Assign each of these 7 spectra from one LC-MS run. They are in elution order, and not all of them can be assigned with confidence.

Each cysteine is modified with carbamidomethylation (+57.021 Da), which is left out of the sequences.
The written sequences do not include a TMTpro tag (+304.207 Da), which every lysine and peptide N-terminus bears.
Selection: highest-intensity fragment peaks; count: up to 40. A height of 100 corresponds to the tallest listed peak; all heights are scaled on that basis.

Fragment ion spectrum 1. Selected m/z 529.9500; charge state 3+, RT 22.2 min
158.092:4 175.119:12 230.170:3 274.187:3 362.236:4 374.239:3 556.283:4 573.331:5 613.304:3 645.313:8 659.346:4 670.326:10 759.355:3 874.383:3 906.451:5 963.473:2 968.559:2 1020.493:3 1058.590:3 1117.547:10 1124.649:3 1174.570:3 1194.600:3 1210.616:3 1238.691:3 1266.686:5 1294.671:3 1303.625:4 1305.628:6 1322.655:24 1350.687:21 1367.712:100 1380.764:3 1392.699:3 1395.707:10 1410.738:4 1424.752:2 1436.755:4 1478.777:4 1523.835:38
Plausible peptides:
  GPGGPR(+28.03)GGPSGGM(+15.99)R (confidence 0.25)
  GPGGPR(+28.03)GGP(+15.99)SGGMR (confidence 0.10)
Localization is not certain.
Peak assignments (best match): 158.092 = y1-NH3, 175.119 = y1, 362.236 = b1, 556.283 = y6-CH4SO, 573.331 = b4, 613.304 = y7-CH4SO, 670.326 = y8-CH4SO, 968.559 = b8, 1238.691 = a12, 1266.686 = b12, 1395.707 = b13-H2O

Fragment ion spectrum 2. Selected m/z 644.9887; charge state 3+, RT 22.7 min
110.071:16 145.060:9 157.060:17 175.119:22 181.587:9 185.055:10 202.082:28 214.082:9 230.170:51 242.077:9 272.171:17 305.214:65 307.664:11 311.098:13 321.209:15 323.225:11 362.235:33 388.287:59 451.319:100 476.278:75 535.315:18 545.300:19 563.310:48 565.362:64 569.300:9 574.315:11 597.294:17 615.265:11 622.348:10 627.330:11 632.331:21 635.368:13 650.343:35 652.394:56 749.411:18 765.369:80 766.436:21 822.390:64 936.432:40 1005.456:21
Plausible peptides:
  GNSSN(+0.98)GNSGSNSNK (confidence 0.99)
Peak assignments: 145.060 = int. SG, 202.082 = int. NS, 305.214 = intact tag, 362.235 = b1, 451.319 = y1, 476.278 = b2, 535.315 = a3, 545.300 = b3-H2O, 563.310 = b3, 565.362 = y2, 622.348 = a4, 632.331 = b4-H2O, 635.368 = y3-NH3, 650.343 = b4, 652.394 = y3, 749.411 = y4-NH3, 765.369 = b5, 766.436 = y4, 822.390 = b6, 936.432 = b7, 1005.456 = b8-H2O

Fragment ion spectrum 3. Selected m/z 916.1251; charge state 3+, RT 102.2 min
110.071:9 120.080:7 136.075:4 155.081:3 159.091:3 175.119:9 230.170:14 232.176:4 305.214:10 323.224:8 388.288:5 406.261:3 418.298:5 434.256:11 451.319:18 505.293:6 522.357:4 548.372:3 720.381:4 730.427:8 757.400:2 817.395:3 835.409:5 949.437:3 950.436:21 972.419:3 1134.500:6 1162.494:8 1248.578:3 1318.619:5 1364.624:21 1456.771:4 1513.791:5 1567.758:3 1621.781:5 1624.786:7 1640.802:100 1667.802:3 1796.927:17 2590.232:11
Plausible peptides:
  EATNDDPWGPSGQLMGEIAK, carrying a sodium ion in place of a proton (+21.982 Da) at an undetermined site (confidence 0.40)
Peak assignments: 159.091 = Imm-W, 305.214 = intact tag, 406.261 = a1, 434.256 = b1, 451.319 = y1, 505.293 = b2, 522.357 = y2, 720.381 = b4, 757.400 = y12++, 817.395 = b5-H2O, 835.409 = b5, 950.436 = b6, 1456.771 = y11, 1513.791 = y12, 1796.927 = y14

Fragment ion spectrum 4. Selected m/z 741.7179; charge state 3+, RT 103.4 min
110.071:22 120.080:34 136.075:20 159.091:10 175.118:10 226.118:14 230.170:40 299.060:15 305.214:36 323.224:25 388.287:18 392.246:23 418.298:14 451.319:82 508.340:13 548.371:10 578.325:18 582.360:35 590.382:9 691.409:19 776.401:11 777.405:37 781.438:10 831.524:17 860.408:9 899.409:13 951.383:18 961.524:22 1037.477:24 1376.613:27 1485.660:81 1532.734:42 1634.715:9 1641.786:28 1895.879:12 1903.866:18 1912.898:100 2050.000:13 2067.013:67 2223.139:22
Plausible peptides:
  SWLPQDCTLVDMK with a sodium ion in place of a proton (+21.982 Da) (unlocalised) (confidence 0.40)
Peak assignments: 159.091 = Imm-W, 305.214 = intact tag, 392.246 = b1, 451.319 = y1, 578.325 = b2, 582.360 = y2, 691.409 = b3, 1532.734 = y10, 1641.786 = b11, 2223.139 = p

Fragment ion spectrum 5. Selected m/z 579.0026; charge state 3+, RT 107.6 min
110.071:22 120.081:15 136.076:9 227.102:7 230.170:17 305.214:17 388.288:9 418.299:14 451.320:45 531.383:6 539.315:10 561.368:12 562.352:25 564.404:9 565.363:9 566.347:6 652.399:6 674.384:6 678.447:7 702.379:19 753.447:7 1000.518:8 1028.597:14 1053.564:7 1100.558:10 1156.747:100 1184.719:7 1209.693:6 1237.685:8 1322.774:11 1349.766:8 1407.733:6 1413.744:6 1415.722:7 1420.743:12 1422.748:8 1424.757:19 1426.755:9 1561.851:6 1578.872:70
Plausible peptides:
  MDAILTEAIK plus a sodium ion in place of a proton (+21.982 Da), site not determined (confidence 0.40)
Peak assignments: 305.214 = intact tag, 451.320 = y1, 564.404 = y2, 1100.558 = b7, 1184.719 = y8

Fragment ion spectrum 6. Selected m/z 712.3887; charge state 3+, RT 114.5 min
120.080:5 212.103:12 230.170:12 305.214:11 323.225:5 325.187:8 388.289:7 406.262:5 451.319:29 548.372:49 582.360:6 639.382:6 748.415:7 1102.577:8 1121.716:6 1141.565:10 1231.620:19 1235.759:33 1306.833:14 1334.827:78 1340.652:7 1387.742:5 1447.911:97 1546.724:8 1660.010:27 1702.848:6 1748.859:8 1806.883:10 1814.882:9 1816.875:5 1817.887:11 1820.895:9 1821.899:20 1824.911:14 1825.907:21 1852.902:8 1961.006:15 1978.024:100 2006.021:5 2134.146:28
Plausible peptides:
  TLNDELEIIEGMK + a sodium ion in place of a proton (+21.982 Da) (site open) (confidence 0.40)
Peak assignments: 305.214 = intact tag, 406.262 = b1, 451.319 = y1, 582.360 = y2, 639.382 = y3, 748.415 = b4, 1387.742 = y9

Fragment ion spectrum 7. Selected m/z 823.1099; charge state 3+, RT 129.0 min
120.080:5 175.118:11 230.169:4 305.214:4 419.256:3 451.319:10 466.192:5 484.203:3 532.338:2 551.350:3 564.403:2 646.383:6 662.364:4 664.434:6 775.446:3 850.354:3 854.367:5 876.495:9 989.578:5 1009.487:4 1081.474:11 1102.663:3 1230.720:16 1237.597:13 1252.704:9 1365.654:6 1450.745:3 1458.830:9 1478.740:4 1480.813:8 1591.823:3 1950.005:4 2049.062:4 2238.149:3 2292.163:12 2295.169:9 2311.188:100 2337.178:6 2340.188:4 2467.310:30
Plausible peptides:
  NLNPEDIDQLITISGMVIR and a sodium ion in place of a proton (+21.982 Da), position not fixed by the fragments (confidence 0.90)
Peak assignments: 175.118 = y1, 305.214 = intact tag, 419.256 = b1, 532.338 = b2, 646.383 = b3, 662.364 = y6, 775.446 = y7, 876.495 = y8, 989.578 = y9, 1009.487 = b6, 1102.663 = y10, 1230.720 = y11, 1237.597 = b8, 1365.654 = b9, 1450.745 = a10, 1458.830 = y13, 1478.740 = b10, 1591.823 = b11, 1950.005 = b15, 2049.062 = y18, 2467.310 = p

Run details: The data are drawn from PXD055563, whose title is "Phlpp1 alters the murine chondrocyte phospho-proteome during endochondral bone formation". Organism of origin: Mus musculus. Conditions of this sample: material: chondrocytes; extract: total protein (unenriched); fraction: 09. Proteins were digested with trypsin. Recorded on Orbitrap Fusion Lumos.